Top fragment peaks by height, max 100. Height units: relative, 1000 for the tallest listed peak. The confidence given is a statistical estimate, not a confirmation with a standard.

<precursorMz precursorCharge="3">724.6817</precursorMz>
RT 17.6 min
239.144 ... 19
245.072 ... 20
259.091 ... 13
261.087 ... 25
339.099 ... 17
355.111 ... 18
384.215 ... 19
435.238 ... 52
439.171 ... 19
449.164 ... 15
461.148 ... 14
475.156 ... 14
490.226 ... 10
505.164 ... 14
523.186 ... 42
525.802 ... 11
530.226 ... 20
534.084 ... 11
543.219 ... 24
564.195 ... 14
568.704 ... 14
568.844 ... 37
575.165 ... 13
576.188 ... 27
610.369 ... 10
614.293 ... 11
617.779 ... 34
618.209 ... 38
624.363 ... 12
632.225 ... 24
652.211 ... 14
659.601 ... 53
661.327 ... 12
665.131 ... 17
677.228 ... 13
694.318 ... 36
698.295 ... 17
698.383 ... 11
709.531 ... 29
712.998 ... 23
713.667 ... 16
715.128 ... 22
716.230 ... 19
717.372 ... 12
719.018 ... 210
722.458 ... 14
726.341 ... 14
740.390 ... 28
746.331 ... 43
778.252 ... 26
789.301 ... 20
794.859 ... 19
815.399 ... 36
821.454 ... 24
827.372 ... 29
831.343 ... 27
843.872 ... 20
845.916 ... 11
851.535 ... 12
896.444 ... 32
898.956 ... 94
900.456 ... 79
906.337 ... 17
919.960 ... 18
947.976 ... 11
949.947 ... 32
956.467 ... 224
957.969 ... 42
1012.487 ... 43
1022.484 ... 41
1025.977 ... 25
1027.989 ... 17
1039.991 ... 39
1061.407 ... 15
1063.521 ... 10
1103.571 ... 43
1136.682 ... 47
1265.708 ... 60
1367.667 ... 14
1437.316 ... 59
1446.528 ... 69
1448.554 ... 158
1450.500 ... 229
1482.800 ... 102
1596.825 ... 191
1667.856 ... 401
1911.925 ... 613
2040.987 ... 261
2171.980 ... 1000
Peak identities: 610.369 is y6, 851.535 is y8 +LK, 1136.682 is y11 +GLD, 568.844 is y11++, 1265.708 is y12 +E, 1596.825 is y15 +DSE, 1667.856 is y16 +A, 898.956 is y17++ +E, 1911.925 is y18 +D, 956.467 is y18++, 2040.987 is y19 +E, 261.087 is b2 +ME, 505.164 is b4 +DE, 576.188 is b5 +A, 778.252 is b7 +DS, 624.363 is y12-H2O++, 1012.487 is y19-NH3++, 461.148 is internal-DSEE
What it could be:
- MEDEADSEEGLDLKGGHVIK [90%]
Modifications: none; Precursor error: +8.3 ppm; Stretches of unproven order: D6-S7, G10-D12, L13-K14, G15-K20

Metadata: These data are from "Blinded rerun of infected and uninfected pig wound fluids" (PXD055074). The sample analysed here came from Sus scrofa domesticus. Recorded for this sample: material: wound fluid from dressing; time: 24 hours post infection (day 1); extract: endogenous peptides (30 kDa filtrate). Digest: trypsin. Spectrometer: timsTOF HT.